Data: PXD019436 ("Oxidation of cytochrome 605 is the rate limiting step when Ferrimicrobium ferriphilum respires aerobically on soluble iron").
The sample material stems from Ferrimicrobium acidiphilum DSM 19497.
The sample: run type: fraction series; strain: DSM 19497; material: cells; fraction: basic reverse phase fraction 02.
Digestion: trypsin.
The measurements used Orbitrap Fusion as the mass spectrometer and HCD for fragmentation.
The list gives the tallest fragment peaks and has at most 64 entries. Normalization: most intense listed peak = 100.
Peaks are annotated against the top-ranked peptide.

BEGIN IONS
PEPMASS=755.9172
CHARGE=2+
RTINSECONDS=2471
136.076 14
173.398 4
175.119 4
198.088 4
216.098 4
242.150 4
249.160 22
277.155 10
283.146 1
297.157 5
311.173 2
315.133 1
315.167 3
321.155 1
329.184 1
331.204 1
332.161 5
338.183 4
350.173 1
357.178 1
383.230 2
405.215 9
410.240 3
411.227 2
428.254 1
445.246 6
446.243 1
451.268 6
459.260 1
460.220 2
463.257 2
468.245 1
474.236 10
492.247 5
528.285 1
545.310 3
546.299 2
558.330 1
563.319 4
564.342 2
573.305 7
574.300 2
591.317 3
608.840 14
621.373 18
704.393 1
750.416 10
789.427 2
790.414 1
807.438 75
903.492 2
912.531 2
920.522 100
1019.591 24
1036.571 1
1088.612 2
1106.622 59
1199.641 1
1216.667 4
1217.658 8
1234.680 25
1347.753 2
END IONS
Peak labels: imm Y (136.076); y1 (175.119); int QS-H2O (198.088); int QS (216.098); int LQ (242.150); a2 (249.160); b2 (277.155); int QSV-H2O (297.157); int LQS-H2O (311.173); int QSV (315.167); y2-NH3 (321.155); int LQS (329.184); y2 (338.183); int IGEG (357.178); b3 (405.215); int LQSV (428.254); y3 (451.268); b4-H2O (474.236); b4 (492.247); a5 (563.319); b5-H2O (573.305); b5 (591.317); y11-H2O++ (608.840); y5 (621.373); b6 (704.393); y6 (750.416); y7-H2O (789.427); y7-NH3 (790.414); y7 (807.438); y8-NH3 (903.492); y8 (920.522); y9 (1019.591); y10-H2O (1088.612); y10 (1106.622); y11-H2O (1216.667); y11-NH3 (1217.658); y11 (1234.680)
Peptide matches:
- YLQSVIGEGIIYR	0.99
Modified residues: none; Calculated monoisotopic mass: 1509.8191 Da; Precursor mass error: +0.5 ppm; Source protein: Putative multidrug export ATP-binding/permease protein (FEAC_07500, A0A0D8FXD9); Location: 96-108; Species: Ferrimicrobium acidiphilum; Neutral mass: 1509.820 Da